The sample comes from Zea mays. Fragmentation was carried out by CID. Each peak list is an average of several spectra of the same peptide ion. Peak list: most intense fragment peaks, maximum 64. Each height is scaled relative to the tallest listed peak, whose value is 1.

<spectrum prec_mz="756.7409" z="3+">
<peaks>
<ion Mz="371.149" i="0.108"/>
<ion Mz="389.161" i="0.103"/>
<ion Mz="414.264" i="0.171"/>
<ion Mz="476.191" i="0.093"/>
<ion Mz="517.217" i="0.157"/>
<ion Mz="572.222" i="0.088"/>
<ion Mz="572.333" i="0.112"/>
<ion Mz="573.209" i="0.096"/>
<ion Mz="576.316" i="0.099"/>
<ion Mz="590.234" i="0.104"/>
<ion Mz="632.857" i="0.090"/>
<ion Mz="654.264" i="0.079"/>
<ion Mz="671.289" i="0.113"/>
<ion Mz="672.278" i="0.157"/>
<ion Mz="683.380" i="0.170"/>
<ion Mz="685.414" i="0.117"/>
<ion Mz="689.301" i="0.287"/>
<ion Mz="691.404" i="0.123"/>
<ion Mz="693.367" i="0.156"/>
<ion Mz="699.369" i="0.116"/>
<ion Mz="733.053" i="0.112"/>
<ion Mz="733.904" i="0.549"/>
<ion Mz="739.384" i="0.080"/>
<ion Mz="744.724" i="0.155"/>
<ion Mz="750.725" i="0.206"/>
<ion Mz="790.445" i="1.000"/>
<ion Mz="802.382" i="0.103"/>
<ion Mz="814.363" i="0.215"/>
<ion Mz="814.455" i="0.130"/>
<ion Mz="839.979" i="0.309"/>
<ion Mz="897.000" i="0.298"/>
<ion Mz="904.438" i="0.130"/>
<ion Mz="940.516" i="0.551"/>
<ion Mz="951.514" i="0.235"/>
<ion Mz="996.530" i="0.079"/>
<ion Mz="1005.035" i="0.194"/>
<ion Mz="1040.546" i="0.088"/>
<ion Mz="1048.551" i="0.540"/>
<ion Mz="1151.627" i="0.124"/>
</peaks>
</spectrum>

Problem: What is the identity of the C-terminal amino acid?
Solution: Residue: lysine (K).

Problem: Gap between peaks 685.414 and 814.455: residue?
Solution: A gap of 129.041 fits glutamate (E), residue mass 129.043.

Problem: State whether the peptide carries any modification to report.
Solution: Nope.

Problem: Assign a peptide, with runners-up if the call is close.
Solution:
  ATSESNVITTITVHELGTPGLK (prob. 99%)

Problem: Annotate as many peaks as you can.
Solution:
* 790.45 = y15²⁺
* 940.52 = y18²⁺
* 733.90 = y14²⁺
* 1048.55 = y20²⁺
* 839.98 = y16²⁺
* 897.00 = y17²⁺
* 689.30 = b7
* 951.51 = y9
* 750.73 = parent-H2O³⁺
* 414.26 = y4
* 683.38 = y13²⁺
* 672.28 = b7-NH3
* 814.46 = y8
* 1151.63 = y11
* 685.41 = y7
* 699.37 = y20³⁺
* 671.29 = b7-H2O
* 733.05 = y21³⁺
* 572.33 = y6
* 371.15 = b4-H2O
* 590.23 = b6
* 389.16 = b4
* 802.38 = b8
* 576.32 = y11²⁺
* 573.21 = b6-NH3
* 476.19 = b5
* 632.86 = y12²⁺
* 572.22 = b6-H2O
* 996.53 = y19-NH3²⁺